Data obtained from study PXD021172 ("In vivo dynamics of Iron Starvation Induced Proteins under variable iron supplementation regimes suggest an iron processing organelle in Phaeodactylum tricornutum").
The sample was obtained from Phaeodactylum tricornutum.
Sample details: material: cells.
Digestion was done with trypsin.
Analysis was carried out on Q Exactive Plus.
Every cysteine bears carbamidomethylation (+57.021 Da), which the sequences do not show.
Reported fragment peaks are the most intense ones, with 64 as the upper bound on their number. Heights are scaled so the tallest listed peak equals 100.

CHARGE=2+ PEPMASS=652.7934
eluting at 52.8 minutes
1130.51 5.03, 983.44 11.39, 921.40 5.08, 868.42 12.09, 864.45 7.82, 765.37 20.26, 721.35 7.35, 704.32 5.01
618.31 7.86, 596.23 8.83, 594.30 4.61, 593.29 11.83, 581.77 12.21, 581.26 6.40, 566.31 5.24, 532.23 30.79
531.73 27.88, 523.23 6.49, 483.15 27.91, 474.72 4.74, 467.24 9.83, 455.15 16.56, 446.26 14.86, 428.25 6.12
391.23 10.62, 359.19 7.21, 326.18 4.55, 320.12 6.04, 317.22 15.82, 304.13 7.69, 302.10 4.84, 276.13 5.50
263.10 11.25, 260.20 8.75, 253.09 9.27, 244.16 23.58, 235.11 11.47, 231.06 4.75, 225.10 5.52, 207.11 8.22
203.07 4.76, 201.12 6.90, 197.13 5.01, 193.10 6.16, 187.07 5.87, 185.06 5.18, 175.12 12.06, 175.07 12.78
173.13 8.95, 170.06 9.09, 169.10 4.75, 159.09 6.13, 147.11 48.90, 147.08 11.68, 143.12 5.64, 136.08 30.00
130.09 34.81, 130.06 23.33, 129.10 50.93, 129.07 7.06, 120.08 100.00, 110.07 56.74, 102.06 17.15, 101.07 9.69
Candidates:
1) SSFDFQSDFPK (almost certain)
Mods: none; Calculated mass: 1303.5721 Da; Backbone bonds with an ion: 8 of 10; Species: Phaeodactylum tricornutum
Fragment ions:
1130.51 5.03 (y9+), 983.44 11.39 (y8+), 921.40 5.08 (unassigned), 868.42 12.09 (y7+), 864.45 7.82 (unassigned), 765.37 20.26 (unassigned), 721.35 7.35 (y6+), 704.32 5.01 (y6-NH3+)
618.31 7.86 (unassigned), 596.23 8.83 (unassigned), 594.30 4.61 (unassigned), 593.29 11.83 (y5+), 581.77 12.21 (unassigned), 581.26 6.40 (unassigned), 566.31 5.24 (unassigned), 532.23 30.79 (unassigned)
531.73 27.88 (unassigned), 523.23 6.49 (unassigned), 483.15 27.91 (unassigned), 474.72 4.74 (unassigned), 467.24 9.83 (unassigned), 455.15 16.56 (unassigned), 446.26 14.86 (unassigned), 428.25 6.12 (unassigned)
391.23 10.62 (y3+), 359.19 7.21 (unassigned), 326.18 4.55 (unassigned), 320.12 6.04 (unassigned), 317.22 15.82 (unassigned), 304.13 7.69 (b3-H2O+), 302.10 4.84 (unassigned), 276.13 5.50 (unassigned)
263.10 11.25 (unassigned), 260.20 8.75 (unassigned), 253.09 9.27 (unassigned), 244.16 23.58 (y2+), 235.11 11.47 (unassigned), 231.06 4.75 (unassigned), 225.10 5.52 (unassigned), 207.11 8.22 (unassigned)
203.07 4.76 (unassigned), 201.12 6.90 (unassigned), 197.13 5.01 (unassigned), 193.10 6.16 (unassigned), 187.07 5.87 (unassigned), 185.06 5.18 (unassigned), 175.12 12.06 (unassigned), 175.07 12.78 (b2+)
173.13 8.95 (unassigned), 170.06 9.09 (unassigned), 169.10 4.75 (unassigned), 159.09 6.13 (unassigned), 147.11 48.90 (y1+), 147.08 11.68 (a2+), 143.12 5.64 (unassigned), 136.08 30.00 (unassigned)
130.09 34.81 (y1-NH3+), 130.06 23.33 (unassigned), 129.10 50.93 (y1-H2O+), 129.07 7.06 (unassigned), 120.08 100.00 (imm. F), 110.07 56.74 (unassigned), 102.06 17.15 (unassigned), 101.07 9.69 (imm. Q)